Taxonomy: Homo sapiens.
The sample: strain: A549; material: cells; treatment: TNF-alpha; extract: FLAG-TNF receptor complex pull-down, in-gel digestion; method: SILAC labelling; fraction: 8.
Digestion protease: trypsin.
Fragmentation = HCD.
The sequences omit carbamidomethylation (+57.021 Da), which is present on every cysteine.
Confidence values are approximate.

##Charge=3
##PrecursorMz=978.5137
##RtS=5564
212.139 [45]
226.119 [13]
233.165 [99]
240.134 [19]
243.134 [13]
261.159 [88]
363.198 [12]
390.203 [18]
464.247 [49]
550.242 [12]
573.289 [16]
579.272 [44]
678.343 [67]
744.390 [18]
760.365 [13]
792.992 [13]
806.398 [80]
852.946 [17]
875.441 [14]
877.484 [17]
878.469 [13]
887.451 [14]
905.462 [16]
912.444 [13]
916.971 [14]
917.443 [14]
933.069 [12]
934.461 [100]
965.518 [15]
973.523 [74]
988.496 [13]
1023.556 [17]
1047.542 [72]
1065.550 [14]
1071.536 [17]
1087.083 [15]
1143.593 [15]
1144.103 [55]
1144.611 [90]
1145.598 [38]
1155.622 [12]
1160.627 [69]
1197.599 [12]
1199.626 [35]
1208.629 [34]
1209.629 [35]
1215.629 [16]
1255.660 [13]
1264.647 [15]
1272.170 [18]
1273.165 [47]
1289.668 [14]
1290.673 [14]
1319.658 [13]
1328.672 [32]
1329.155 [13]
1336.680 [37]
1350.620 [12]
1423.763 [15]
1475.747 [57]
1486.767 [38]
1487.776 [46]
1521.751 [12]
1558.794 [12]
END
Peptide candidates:
- FLEQQNQVLQTKWELLQQVDTSTR with an M+1 precursor (0.90)
PTMs: none
Monoisotopic mass: 2931.5090 Da
Bonds covered: 17 of 23
From protein: Keratin, type II cytoskeletal 1 (KRT1, P04264)
Neutral mass: 2932.519 Da (M+1 peak)
Stretches of unproven order: F1-L2, Q7-V8, T11-K12, S22-R24
What each peak is: y8+ (934.461), a2+ (233.165), y19++ isotope (1144.611), b2+ (261.159), y7+ (806.398), y16++ (973.523), y9+ (1047.542), y10+ (1160.627), y6+ (678.343), y12+ (1475.747), y19++ (1144.103), y4+ (464.247), y5+ (579.272), y22++ (1336.680), y20-NH3++ (1199.626), b3+ (390.203), y21++ (1272.170), y14++ (852.946), y18++ (1087.083), y10-NH3+ (1143.593), y11+ isotope (1290.673), y15++ (916.971), y11+ (1289.668), int. LE (243.134), b6+ (760.365), y3+ (363.198)